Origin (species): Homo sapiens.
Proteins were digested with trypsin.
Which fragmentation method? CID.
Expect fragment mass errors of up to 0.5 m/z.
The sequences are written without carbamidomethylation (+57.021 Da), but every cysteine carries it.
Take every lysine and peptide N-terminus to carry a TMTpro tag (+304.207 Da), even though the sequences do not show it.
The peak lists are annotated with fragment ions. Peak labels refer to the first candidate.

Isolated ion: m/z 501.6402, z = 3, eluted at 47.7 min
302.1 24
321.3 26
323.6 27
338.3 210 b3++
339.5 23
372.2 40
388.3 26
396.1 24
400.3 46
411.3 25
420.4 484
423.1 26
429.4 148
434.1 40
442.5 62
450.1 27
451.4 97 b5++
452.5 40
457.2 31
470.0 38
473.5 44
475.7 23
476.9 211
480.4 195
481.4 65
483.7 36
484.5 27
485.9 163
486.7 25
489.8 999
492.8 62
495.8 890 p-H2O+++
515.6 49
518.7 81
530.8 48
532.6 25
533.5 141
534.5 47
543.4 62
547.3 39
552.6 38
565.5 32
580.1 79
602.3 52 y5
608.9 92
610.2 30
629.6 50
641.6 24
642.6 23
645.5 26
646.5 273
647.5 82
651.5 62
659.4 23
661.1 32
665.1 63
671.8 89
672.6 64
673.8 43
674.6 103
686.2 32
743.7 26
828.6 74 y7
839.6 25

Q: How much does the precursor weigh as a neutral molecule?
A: 1501.899 Da, calculated as (m/z − 1.00728) × 3.

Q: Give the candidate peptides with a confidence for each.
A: RVDLLEQVAR
Estimated confidence: highly likely, 90%

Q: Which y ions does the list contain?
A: y5 and y7.